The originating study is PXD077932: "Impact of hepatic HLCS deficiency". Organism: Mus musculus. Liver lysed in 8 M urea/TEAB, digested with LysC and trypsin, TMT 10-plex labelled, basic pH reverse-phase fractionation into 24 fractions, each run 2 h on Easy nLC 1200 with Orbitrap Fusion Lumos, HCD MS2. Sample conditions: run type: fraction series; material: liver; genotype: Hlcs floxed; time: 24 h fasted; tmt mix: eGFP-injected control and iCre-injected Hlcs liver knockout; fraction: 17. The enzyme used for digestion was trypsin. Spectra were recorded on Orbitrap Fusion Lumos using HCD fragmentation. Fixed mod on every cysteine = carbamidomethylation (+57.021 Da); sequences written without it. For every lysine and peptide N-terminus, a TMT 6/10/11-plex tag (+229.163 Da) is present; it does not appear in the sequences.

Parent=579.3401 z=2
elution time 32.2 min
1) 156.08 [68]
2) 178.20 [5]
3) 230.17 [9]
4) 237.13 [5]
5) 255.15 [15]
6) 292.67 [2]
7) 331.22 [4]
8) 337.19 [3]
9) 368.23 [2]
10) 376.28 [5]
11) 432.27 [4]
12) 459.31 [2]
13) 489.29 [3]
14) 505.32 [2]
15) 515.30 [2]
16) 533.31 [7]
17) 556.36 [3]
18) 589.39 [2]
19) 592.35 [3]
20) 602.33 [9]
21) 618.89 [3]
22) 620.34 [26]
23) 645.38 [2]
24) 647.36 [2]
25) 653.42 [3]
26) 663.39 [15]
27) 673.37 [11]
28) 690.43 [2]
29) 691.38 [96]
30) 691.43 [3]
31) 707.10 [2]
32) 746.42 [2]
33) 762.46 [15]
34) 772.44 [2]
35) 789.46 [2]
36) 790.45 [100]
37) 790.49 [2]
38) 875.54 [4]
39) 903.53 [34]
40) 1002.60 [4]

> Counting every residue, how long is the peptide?
Residues: 9.

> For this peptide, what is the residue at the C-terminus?
H (histidine).

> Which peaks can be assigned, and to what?
156.08 (y1), 230.17 (intact tag), 237.13 (y2-H2O), 255.15 (y2), 331.22 (b1), 368.23 (y3), 432.27 (b2), 505.32 (a3), 515.30 (b3-H2O), 533.31 (b3), 592.35 (a4), 602.33 (b4-H2O), 620.34 (b4), 663.39 (a5), 673.37 (b5-H2O), 691.38 (b5), 762.46 (a6), 772.44 (b6-H2O), 790.45 (b6), 875.54 (a7), 903.53 (b7), 1002.60 (b8)

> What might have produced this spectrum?
TTTSAVIVH - 0.99

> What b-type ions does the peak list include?
b1, b2, b3, b4, b5, b6, b7 and b8.